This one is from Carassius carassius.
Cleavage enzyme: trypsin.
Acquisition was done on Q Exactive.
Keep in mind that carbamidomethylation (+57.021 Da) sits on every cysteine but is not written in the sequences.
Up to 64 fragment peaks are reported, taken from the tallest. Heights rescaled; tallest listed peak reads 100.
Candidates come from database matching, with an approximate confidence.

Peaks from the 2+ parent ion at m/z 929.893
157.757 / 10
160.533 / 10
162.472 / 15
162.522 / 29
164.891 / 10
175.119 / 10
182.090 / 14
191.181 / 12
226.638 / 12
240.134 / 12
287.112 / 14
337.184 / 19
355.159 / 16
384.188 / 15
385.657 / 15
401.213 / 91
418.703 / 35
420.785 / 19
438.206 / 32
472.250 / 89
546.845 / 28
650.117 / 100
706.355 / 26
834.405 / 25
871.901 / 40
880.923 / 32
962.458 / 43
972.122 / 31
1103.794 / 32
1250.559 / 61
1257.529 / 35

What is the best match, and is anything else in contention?
QAS(+79.97)LECQQQAYAPER (confident, 99%)

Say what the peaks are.
401.213 y3, 472.250 y4, 1250.559 y10, 962.458 y8, 706.355 y6, 834.405 y7, 384.188 y3-17, 182.090 b2-18, 175.119 y1

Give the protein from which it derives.
Regulating synaptic membrane exocytosis protein 1 isoform X1 (rims1a, A0A6P6L569, Carassius auratus), residues 376 to 390.

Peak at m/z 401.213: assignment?
m/z 401.213 corresponds to y3, i.e. the last 3 residues (PER), charge 1+.

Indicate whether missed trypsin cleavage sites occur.
No.

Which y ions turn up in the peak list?
y1, y3, y4, y6, y7, y8 and y10.